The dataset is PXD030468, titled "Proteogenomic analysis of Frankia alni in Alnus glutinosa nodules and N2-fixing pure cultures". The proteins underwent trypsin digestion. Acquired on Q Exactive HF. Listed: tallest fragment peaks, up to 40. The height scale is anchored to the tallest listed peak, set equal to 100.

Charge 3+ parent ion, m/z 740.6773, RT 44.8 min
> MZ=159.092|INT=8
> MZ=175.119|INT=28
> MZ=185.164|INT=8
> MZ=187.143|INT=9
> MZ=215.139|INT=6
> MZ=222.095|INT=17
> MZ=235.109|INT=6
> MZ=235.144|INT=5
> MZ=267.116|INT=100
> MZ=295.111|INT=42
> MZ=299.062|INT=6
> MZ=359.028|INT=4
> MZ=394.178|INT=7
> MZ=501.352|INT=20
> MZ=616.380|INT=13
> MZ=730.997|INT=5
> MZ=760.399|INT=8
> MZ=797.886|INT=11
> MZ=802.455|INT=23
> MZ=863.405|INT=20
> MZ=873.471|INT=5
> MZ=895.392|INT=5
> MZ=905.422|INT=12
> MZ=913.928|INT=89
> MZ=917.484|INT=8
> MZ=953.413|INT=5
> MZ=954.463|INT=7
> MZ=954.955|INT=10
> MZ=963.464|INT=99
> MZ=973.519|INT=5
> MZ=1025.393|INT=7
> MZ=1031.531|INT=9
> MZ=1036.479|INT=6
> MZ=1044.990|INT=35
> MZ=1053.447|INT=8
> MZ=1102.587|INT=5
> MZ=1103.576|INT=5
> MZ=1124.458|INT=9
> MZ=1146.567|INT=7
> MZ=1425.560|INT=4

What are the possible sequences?
MYVTMDRYENDWDVVKR
Estimated confidence: very high

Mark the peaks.
* 159.092 = imm W
* 175.119 = y1
* 267.116 = a2
* 295.111 = b2
* 394.178 = b3
* 501.352 = y4
* 616.380 = y5
* 797.886 = y12^2+
* 802.455 = y6
* 863.405 = y13^2+
* 905.422 = y14-NH3^2+
* 913.928 = y14^2+
* 917.484 = y7
* 954.463 = y15-H2O^2+
* 954.955 = y15-NH3^2+
* 963.464 = y15^2+
* 1031.531 = y8
* 1036.479 = y16-NH3^2+
* 1044.990 = y16^2+

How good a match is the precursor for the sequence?
Error in ppm: -1.8 (calculated m/z 740.6786).

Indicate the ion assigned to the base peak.
m/z 267.116, ion a2, the first 2 residues (MY), charge 1+, minus CO.